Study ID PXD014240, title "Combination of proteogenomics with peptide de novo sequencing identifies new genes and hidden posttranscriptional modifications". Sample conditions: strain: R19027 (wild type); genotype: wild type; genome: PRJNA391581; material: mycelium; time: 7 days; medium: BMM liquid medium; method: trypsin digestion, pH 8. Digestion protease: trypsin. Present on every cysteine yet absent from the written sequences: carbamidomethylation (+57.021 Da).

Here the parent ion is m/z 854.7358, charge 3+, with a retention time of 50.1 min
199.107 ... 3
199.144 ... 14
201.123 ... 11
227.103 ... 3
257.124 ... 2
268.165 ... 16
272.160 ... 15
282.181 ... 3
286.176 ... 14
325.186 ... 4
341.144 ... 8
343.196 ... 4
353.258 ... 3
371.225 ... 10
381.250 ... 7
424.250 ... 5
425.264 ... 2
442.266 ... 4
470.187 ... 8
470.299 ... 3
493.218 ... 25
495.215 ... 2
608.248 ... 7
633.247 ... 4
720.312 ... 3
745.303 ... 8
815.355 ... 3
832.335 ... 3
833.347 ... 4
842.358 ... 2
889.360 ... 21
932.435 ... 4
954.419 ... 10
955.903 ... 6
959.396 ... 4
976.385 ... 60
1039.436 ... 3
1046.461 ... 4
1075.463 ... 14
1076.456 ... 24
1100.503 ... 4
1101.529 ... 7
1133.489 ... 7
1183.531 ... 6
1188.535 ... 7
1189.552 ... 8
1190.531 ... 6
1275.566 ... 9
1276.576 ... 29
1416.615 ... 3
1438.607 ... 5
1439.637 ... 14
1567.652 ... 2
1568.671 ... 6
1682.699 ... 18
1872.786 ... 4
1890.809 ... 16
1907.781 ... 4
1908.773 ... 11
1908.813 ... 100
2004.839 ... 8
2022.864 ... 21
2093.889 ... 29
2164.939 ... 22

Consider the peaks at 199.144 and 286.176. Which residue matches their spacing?
The gap comes to 87.032. The residue that fits is serine (S), residue mass 87.032.

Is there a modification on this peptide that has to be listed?
None.

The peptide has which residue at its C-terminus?
R, arginine.

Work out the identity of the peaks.
493.218: y4, 608.248: y5 +D, 745.303: y6 +H, 832.335: y7 +S, 889.360: y8 +G, 976.385: y9 +S, 1075.463: y10 +V, 1188.535: y11 +L, 1275.566: y12 +S, 1567.652: y14 +EY, 1907.781: y17 +PEN, 954.419: y17++, 199.144: b2 +VV, 286.176: b3 +S, 470.299: b5 +LA, 1890.809: y17-NH3, 2004.839: y18-NH3, 268.165: b3-H2O, 381.250: b4-H2O, 257.124: int. AAN, 272.160: int. SLA, 341.144: int. NPE, 343.196: int. SLAA, 470.187: int. PENE, 633.247: int. PENEY

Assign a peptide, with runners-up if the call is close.
VVSLAANPENEYSLVSGSHDGTCR (99%)